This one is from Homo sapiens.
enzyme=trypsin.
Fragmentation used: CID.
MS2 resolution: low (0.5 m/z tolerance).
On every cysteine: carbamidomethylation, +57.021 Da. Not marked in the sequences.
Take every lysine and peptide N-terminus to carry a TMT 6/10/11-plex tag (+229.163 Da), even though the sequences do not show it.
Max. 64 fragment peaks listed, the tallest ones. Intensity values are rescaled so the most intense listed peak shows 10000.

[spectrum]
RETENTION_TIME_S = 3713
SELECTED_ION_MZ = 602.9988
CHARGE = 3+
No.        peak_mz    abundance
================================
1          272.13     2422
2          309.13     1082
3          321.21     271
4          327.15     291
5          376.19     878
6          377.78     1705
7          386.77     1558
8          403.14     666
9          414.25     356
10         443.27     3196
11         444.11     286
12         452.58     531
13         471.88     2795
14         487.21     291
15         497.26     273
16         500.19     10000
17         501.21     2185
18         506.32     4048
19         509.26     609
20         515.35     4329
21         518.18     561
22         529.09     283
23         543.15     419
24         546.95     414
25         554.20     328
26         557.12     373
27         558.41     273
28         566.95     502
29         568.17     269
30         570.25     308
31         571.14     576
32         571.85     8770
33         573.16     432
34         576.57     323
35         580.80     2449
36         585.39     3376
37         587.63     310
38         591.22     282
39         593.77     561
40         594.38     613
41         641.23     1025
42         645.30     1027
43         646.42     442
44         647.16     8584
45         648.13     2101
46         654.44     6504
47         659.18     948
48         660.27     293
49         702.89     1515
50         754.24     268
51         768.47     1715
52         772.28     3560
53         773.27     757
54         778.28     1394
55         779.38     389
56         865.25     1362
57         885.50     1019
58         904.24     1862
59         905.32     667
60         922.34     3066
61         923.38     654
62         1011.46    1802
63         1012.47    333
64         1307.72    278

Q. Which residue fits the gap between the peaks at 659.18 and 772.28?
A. gap=113.10; residue=leucine or isoleucine (L/I); residue mass=113.08

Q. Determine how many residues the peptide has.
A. Peptide length = 15 residues.

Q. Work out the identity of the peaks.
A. 272.13 y2, 403.14 y3, 500.19 y4, 647.16 y5, 778.28 y6, 865.25 y7, 922.34 y8, 518.18 y9^2+, 414.25 b2, 659.18 b5, 772.28 b6, 386.77 b6^2+, 885.50 b7, 443.27 b7^2+, 471.88 b8^2+, 515.35 b9^2+, 580.80 b10^2+, 1307.72 b11, 654.44 b11^2+, 702.89 b12^2+, 768.47 b13^2+, 452.58 y8-18^2+, 509.26 y9-18^2+, 554.20 b4-18, 641.23 b5-18, 1011.46 b9-18, 506.32 b9-18^2+, 571.85 b10-18^2+, 648.13 y5 isotope, 660.27 b5 isotope, 773.27 b6 isotope, 779.38 y6 isotope, 923.38 y8 isotope, 1012.47 b9-18 isotope

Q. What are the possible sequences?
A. ALSASLLGSMFPMPR (99%)

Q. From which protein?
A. High affinity cationic amino acid transporter 1 (SLC7A1, P30825), residues 346 to 360.

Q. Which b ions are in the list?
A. b2, b5, b6, b7, b8, b9, b10, b11, b12 and b13.

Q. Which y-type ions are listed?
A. y2, y3, y4, y5, y6, y7, y8 and y9.

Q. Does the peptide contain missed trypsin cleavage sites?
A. Missed cleavages: none.